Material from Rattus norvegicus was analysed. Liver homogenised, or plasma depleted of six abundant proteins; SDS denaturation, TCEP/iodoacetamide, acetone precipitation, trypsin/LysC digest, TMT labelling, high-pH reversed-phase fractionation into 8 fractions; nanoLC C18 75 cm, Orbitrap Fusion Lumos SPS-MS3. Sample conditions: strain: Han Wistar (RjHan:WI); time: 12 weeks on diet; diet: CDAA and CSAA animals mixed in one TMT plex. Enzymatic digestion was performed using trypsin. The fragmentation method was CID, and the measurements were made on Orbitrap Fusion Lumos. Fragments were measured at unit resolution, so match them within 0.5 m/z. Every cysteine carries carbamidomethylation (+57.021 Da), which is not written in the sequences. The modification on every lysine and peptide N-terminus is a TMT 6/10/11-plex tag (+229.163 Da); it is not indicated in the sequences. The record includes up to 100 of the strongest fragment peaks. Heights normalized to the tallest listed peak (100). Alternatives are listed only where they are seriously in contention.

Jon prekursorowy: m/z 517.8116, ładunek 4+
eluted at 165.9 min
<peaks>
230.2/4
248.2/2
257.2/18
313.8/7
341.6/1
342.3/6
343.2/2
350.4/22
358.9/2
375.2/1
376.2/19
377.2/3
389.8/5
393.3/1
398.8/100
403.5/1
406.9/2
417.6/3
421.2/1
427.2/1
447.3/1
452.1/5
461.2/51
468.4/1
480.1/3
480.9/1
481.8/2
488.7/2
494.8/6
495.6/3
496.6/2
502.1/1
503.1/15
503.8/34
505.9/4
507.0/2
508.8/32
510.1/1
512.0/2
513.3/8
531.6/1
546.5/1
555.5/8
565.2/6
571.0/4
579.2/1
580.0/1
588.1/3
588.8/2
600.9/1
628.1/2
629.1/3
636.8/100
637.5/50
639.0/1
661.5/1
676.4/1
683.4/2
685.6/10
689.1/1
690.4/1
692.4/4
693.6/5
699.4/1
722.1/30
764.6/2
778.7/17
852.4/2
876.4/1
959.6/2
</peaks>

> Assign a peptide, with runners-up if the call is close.
VRVDLFPTDIGLHK (confidence 99%)

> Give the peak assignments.
- 257.2: y2^2+
- 313.8: y3^2+
- 342.3: y4^2+
- 350.4: b4^2+
- 376.2: y1
- 377.2: y1 iso1
- 398.8: y5^2+
- 513.3: y2
- 555.5: y8^2+
- 629.1: y9^2+
- 636.8: b9^2+
- 685.6: y10^2+
- 693.6: b10^2+
- 722.1: b11^2+
- 778.7: b12^2+

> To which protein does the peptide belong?
Protein-glutamine gamma-glutamyltransferase 2 (Tgm2, Q9WVJ6), residues 649 to 662.

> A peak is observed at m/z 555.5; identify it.
The ion observed at m/z 555.5 is y8^2+. It represents the last 8 residues (PTDIGLHK), charge 2+.

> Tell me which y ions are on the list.
y1, y2, y3, y4, y5, y8, y9 and y10.